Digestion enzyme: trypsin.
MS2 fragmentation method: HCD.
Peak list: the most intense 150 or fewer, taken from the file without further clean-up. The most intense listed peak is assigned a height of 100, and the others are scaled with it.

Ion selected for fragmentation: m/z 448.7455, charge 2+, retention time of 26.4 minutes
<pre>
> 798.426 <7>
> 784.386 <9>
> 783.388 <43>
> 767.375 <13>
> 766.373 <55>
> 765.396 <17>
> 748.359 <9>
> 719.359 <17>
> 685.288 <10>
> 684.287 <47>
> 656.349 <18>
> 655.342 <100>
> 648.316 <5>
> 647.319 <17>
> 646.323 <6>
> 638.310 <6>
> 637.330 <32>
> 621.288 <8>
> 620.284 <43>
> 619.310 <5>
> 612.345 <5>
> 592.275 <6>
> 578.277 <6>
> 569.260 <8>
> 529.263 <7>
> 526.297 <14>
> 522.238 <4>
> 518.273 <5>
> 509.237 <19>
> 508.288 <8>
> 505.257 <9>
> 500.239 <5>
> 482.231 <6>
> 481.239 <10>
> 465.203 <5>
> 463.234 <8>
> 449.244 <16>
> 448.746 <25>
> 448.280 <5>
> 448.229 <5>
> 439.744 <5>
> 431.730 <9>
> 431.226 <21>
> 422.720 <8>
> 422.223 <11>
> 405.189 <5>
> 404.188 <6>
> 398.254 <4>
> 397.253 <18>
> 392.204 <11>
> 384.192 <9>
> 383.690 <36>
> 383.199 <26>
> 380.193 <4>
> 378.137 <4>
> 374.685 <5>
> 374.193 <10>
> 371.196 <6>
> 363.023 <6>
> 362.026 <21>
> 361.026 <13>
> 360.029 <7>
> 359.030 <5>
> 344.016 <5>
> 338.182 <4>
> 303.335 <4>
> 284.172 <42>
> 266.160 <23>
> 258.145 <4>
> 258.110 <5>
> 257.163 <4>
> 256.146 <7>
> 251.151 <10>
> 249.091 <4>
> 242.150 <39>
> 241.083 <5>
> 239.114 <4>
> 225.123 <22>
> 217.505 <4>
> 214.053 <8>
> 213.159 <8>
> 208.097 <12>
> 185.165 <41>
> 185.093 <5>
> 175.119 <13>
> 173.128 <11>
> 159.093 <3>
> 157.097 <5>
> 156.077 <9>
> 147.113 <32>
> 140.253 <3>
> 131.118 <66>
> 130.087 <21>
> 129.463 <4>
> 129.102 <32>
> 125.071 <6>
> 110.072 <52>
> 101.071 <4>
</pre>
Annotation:
- y1 +K, 147.11
- y2 +H, 284.17
- y3 +L, 397.25
- y4 +E, 526.30
- y5 +E, 655.34
- y6 +Q, 783.39
- y6^2+, 392.20
- b2 +LQ, 242.15
- b3 +E, 371.20
- b4 +E, 500.24
- y1-18, 129.10
- y1-17, 130.09
- y2-18, 266.16
- y4-18, 508.29
- y5-18, 637.33
- y5-17, 638.31
- y6-18, 765.40
- y6-17, 766.37
- y6-18^2+, 383.20
- y6-17^2+, 383.69
- b2-17, 225.12
- b4-18, 482.23
- precursor-18^2+, 439.74
- precursor^2+, 448.75
- internal LH, 251.15
- internal QE, 258.11
- internal ELH, 380.19
- internal EELH, 509.24
- Q immonium, 101.07
- H immonium, 110.07
- y6-17^2+ M+1, 384.19
- y3 M+1, 398.25
- precursor^2+ M+1, 449.24
- y5 M+1, 656.35
- y6-17 M+1, 767.38
- y6 M+1, 784.39
Top candidate: LQEELHK
Confidence: 99%
Modifications: none; Molecular formula: C39H65N11O13; Theoretical neutral mass: 895.4763 Da; Precursor mass error: +0.1 ppm; Order not fixed by the main ion series: none